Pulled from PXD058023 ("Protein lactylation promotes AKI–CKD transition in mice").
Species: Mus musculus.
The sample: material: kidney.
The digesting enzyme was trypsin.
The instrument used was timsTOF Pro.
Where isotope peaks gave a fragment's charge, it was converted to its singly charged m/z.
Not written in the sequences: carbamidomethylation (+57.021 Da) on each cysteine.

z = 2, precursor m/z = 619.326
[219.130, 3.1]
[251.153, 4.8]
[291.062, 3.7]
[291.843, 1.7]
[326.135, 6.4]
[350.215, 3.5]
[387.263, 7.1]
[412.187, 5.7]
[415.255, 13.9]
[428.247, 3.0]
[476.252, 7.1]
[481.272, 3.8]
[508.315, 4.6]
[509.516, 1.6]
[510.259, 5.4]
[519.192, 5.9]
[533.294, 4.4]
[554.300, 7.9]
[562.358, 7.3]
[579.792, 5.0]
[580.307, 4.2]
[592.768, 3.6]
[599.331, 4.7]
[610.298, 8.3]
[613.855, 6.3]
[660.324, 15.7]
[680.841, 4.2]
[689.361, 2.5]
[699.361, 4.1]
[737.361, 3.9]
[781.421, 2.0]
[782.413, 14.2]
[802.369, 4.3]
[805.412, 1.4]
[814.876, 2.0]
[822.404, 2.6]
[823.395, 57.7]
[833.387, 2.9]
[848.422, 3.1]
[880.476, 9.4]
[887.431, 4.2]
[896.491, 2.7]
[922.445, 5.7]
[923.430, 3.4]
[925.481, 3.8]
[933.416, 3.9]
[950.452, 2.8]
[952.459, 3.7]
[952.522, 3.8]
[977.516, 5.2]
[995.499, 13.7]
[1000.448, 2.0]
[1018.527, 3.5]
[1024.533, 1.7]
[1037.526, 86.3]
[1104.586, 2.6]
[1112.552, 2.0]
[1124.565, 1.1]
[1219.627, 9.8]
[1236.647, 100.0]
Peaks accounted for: 660.32 [y5], 823.40 [y6 +Y], 1037.53 [y7 +K[hydroxyisobutyryl]], 415.26 [b3 +SIK[hydroxyisobutyryl]], 822.40 [b6 +YDE], 950.45 [b7 +Q], 510.26 [y7-H2O++], 933.42 [b7-NH3], 387.26 [a3]
Peptide candidates:
  SIK[hydroxyisobutyryl]YDEQIR (90%)
Molecular formula: C54H88N14O19
Bond coverage: 5 of 8